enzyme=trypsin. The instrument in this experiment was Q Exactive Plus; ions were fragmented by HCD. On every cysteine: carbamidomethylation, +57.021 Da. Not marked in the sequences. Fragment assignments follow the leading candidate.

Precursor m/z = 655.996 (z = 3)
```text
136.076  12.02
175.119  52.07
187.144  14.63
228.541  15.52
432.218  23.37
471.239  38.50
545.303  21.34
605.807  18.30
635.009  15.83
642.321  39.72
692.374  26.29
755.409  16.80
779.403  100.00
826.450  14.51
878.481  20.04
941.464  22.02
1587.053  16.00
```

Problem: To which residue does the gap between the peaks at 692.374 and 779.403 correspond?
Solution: The residue mass of serine (S) is 87.032, which matches the gap of 87.029.

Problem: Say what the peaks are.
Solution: y1 = 175.119 | y4 = 432.218 | y5 = 545.303 | y6 = 692.374 | y7 = 779.403 | y8 = 878.481 | b6 = 642.321 | b7 = 755.409 | b8 = 826.450 | b9 = 941.464 | b9^2 = 471.239

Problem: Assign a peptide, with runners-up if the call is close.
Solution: LGRGEEIADM[+15.9949]VSFLAGER (99%)

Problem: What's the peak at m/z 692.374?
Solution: The peak at m/z 692.374 belongs to y6, i.e. the last 6 residues (FLAGER), charge 1+.